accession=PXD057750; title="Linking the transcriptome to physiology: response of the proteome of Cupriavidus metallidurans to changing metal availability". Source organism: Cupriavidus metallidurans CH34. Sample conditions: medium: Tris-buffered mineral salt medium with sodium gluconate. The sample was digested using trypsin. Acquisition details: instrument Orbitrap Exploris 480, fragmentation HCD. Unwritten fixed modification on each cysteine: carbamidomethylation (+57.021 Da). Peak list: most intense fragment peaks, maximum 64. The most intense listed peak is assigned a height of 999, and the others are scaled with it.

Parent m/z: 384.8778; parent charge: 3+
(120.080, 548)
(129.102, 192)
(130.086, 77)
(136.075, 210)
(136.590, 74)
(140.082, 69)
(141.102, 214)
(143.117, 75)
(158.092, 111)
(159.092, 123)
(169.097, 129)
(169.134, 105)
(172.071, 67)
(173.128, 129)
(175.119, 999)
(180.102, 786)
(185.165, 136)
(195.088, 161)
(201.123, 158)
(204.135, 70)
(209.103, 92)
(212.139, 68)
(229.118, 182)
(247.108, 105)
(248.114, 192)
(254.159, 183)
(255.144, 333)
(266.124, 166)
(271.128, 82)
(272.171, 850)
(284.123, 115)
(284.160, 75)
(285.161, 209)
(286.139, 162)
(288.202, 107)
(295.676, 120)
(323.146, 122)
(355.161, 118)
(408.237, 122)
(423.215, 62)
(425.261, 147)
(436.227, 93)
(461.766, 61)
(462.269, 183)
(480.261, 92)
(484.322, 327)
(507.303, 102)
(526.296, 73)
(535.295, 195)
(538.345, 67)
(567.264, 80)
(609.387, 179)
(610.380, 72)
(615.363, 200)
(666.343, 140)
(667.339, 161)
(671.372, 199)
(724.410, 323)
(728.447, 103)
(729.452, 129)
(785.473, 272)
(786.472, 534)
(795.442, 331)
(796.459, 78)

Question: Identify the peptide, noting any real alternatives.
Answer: LM[Oxidation]PADALHIR
Confidence: 99%

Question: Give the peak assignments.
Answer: y1 (175.119); y2 (288.202); y3 (425.261); y4 (538.345); y5 (609.387); y6 (724.410); y7 (795.442); y1-17 (158.092); y3-17 (408.237)
Probably mixed in: VGAHGLMVIPR, 3+, precursor 383.89. Ions: y2 (272.171); y4 (484.322); b6 (535.295); y5 (615.363); y6 (728.447); y7 (785.473)